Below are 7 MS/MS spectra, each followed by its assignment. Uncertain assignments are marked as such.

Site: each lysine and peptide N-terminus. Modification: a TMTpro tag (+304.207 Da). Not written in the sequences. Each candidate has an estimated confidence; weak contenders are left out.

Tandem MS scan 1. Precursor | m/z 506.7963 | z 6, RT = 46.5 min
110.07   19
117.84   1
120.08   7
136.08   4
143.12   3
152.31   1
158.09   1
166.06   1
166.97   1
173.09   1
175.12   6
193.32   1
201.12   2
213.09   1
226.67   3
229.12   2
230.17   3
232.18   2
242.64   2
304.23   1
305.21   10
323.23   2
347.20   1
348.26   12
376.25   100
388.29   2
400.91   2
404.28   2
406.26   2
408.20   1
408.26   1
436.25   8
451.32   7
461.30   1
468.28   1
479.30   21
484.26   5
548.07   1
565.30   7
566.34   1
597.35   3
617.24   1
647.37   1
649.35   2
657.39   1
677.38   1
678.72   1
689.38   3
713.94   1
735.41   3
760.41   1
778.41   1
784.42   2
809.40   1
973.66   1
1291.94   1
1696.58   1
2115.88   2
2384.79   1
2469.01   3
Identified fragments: {"y1": 175.12, "y3": 347.20, "y4": 484.26, "y4^2": 242.64, "y5": 597.35, "b1": 436.25, "b2": 565.30, "b4": 735.41, "y1-NH3": 158.09, "a1": 408.26, "imm. H": 110.07, "tag ion": 305.21}
Candidates, best first:
#1 MEIGLPDEKGRLQILHIHTAR | 0.90
Chemical formula: C122[13C]14H229N35[15N]4O36S; Calculated mass: 3034.7359 Da

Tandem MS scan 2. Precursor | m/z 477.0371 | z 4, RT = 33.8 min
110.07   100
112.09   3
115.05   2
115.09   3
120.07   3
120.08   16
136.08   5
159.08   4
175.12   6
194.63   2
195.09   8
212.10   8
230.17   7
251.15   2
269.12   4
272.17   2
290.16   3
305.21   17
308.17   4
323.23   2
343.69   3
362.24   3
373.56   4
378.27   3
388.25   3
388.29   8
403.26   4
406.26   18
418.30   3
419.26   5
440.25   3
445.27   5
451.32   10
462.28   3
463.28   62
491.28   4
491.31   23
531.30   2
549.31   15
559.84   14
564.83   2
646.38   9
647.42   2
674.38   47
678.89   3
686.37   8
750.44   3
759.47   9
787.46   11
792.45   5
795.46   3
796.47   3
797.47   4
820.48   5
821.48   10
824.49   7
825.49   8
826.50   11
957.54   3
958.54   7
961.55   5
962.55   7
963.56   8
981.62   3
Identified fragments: {"y1": 451.32, "y6": 981.62, "y6^2": 491.31, "y7^2": 559.84, "y7^3": 373.56, "y11^2": 750.44, "b1": 406.26, "b2": 463.28, "b4": 674.38, "b5": 787.46, "b7^2": 491.28, "b2-H2O": 445.27, "a1": 378.27, "a4": 646.38, "a5": 759.47, "internal-HG": 195.09, "internal-PN": 212.10, "internal-LH": 251.15, "internal-GPN": 269.12, "internal-LHG": 308.17, "imm. H": 110.07, "imm. R-NH3": 112.09, "imm. F": 120.08, "tag ion": 305.21}
Candidates, best first:
#1 TGPNLHGLFGRK | 0.99
Chemical formula: C74[13C]14H143N21[15N]4O21; Calculated mass: 1904.1241 Da

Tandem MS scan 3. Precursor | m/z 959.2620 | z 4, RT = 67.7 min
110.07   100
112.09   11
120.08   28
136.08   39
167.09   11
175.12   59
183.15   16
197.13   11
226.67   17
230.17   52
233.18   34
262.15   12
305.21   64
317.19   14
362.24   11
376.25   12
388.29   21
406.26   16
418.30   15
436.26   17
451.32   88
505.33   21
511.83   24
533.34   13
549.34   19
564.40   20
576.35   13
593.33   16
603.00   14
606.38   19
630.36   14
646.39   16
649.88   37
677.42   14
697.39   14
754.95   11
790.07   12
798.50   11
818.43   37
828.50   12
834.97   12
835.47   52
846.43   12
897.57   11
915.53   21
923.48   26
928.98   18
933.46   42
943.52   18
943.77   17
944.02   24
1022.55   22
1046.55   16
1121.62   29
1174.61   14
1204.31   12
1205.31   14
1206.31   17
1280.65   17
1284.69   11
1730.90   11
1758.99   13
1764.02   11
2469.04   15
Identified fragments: {"y1": 451.32, "b1": 362.24, "b4": 646.39, "b6": 818.43, "b17^2": 928.98, "imm. R-NH3": 112.09, "tag ion": 305.21}
Candidates, best first:
#1 GGNIGDGGGAADRVINQILTEM[Oxidation]DGMSTKK | 0.30
#2 GGNIGDGGGAADRVINQILTEMDGM[Oxidation]STKK | 0.25
Same sequence; the site is what is uncertain.

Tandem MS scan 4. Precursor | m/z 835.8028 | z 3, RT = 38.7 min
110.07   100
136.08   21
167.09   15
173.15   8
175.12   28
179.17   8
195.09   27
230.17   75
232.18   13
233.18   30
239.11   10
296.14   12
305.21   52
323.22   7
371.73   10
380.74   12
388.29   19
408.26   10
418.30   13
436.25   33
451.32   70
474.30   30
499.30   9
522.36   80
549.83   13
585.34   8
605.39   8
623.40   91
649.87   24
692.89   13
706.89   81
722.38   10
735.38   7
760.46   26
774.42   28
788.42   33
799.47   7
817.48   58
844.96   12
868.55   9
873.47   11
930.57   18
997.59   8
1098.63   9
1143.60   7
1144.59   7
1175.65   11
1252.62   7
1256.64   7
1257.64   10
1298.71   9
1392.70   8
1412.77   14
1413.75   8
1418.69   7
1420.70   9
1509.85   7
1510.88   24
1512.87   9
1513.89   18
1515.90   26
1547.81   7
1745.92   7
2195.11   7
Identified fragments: {"y1": 451.32, "y2": 522.36, "y3": 623.40, "y4": 760.46, "y4^2": 380.74, "y5": 817.48, "y6": 930.57, "b1": 436.25, "b2": 868.55, "b3": 997.59, "b3^2": 499.30, "b4^2": 549.83, "b5^2": 585.34, "b6^2": 649.87, "b7": 1412.77, "b7^2": 706.89, "b8^2": 788.42, "b9^2": 844.96, "b10^2": 873.47, "y3-H2O": 605.39, "y4-H2O^2": 371.73, "y5-H2O": 799.47, "a1": 408.26, "internal-GH-CO": 167.09, "internal-GH": 195.09, "internal-HT": 239.11, "internal-GHT": 296.14, "imm. H": 110.07, "imm. Y": 136.08, "tag ion": 305.21}
Candidates, best first:
#1 MKETAENYLGHTAK | 0.99
Chemical formula: C92[13C]21H184N22[15N]6O32S; Calculated mass: 2504.3879 Da

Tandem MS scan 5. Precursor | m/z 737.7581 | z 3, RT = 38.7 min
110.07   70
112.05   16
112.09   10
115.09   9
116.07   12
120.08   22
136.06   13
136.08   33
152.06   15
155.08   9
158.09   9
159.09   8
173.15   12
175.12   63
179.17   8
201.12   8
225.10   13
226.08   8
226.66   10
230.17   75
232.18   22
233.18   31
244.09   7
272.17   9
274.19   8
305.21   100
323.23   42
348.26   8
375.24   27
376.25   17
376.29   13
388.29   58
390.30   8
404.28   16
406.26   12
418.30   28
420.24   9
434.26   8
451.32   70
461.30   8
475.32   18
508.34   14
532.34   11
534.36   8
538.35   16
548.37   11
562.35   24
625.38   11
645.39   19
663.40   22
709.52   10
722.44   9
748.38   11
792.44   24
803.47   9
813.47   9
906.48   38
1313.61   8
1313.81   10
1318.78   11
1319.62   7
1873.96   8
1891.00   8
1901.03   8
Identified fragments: {"y1": 175.12, "y3": 375.24, "y7": 803.47, "y1-NH3": 158.09, "imm. R-NH3": 112.09, "tag ion": 305.21}
Candidates, best first:
#1 SNNKENITIVDISR | 0.60
#2 VGPSVPRQDRPVREGTR with an M+1 precursor | 0.15
More than one peptide fits the precursor and some of the fragments.

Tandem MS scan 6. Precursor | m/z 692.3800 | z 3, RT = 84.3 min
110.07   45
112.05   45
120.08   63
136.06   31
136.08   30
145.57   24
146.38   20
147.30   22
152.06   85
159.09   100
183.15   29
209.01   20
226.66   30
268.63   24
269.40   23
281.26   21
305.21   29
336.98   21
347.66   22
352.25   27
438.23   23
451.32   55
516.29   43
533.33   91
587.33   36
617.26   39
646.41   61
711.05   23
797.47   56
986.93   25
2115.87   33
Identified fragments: {"y4": 516.29, "y5": 587.33, "y7": 797.47, "b2": 533.33, "b3": 646.41, "imm. F": 120.08, "imm. W": 159.09, "tag ion": 305.21}
Candidates, best first:
#1 IDIPSFDWPIAPFPR | 0.90
Chemical formula: C95[13C]7H148N20[15N]2O24; Calculated mass: 2074.1212 Da

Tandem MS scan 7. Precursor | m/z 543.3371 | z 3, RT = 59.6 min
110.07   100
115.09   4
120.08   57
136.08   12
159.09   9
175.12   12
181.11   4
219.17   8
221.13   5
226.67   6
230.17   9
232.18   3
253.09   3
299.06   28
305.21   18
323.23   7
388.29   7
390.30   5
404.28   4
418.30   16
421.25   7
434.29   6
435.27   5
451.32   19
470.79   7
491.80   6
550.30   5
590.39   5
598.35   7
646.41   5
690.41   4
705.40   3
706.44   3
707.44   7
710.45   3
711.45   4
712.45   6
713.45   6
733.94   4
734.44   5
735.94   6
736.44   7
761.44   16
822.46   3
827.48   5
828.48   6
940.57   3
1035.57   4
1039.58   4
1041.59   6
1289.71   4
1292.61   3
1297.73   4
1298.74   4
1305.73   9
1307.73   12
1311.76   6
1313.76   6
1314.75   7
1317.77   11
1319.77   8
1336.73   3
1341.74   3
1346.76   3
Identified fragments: {"y1": 451.32, "y4^2": 434.29, "y5^2": 491.80, "b1": 418.30, "b3": 646.41, "b4": 761.44, "y2-NH3": 590.39, "a1": 390.30, "imm. F": 120.08, "tag ion": 305.21}
Candidates, best first:
#1 LLDDLFRK | 0.55

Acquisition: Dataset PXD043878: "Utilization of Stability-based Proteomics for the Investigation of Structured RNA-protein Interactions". Sampled organism(s): Homo sapiens. Digestion was done with trypsin. Precursors were fragmented using HCD; instrument: Orbitrap Exploris 480.